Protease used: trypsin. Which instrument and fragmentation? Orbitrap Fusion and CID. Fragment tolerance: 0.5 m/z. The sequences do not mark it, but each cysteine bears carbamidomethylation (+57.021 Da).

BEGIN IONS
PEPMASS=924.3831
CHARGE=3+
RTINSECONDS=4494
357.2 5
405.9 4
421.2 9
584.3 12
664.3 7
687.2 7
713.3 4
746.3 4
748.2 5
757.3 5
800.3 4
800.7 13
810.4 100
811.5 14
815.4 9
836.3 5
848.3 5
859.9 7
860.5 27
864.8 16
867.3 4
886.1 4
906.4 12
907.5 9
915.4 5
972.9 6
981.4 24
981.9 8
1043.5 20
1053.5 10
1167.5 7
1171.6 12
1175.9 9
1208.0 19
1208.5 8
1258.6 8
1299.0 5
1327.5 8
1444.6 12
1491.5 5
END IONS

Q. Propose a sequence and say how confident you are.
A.
* DLKPDCAGWGASGECNENPEYM(ox)VR - 0.99

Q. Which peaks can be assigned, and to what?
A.
810.4  y6
981.4  b18^2
1043.5  b9
1208.0  y21^2
864.8  y15^2
811.5  y6 M+1
800.7  y13^2
584.3  y4
906.4  y7-18
1171.6  b11
1444.6  b14
1053.5  y8
421.2  y3
1175.9  b21^2
1327.5  y10
1258.6  b12
1167.5  y9
664.3  y10^2
859.9  b16^2
915.4  b17-18^2
836.3  y14^2
1299.0  b23^2
757.3  y12^2
357.2  b3
800.3  b7
405.9  y6^2
886.1  y23^3
713.3  y5

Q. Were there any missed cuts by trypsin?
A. None were missed.

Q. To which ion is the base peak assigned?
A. Peak at m/z 810.4, assigned y6: the last 6 residues (PEYMVR), charge 1+.